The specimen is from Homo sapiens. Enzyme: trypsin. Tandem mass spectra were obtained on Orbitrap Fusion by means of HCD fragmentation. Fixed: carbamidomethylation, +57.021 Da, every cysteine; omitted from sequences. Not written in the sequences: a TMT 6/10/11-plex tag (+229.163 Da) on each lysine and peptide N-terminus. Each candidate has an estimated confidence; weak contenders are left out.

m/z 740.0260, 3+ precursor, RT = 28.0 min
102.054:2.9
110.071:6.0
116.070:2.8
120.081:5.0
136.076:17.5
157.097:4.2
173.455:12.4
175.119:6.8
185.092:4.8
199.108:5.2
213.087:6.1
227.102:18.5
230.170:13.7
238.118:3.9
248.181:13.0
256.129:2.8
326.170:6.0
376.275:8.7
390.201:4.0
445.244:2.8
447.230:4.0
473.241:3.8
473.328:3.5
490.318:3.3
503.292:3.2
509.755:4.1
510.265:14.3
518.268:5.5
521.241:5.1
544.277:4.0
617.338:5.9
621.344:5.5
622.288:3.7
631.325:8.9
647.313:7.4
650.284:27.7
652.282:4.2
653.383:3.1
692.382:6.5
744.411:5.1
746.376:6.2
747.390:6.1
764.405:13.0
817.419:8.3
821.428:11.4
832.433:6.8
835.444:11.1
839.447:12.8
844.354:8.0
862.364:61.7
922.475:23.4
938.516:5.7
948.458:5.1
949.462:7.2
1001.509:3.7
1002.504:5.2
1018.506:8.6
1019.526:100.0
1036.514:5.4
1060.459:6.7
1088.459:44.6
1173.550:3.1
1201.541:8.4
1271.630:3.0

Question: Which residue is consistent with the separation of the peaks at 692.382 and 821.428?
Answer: gap=129.046; residue=glutamate (E); residue mass=129.043

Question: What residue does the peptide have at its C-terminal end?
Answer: Arginine, symbol R.

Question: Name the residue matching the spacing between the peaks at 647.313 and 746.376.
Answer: The gap comes to 99.063. The residue that fits is valine (V), residue mass 99.068.

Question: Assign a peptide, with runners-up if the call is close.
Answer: YLDAEQSYAMAVEAGQSR [almost certain, 99%]

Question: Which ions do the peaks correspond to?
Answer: imm. E = 102.05; imm. Y = 136.08; y1 = 175.12; tag ion = 230.17; y4 = 447.23; y5 = 518.27; b3 = 621.34; y6 = 647.31; b4 = 692.38; y7 = 746.38; y8 = 817.42; b5 = 821.43; y9 = 948.46; b7-H2O = 1018.51; b7 = 1036.51

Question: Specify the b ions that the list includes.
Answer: b3, b4, b5 and b7.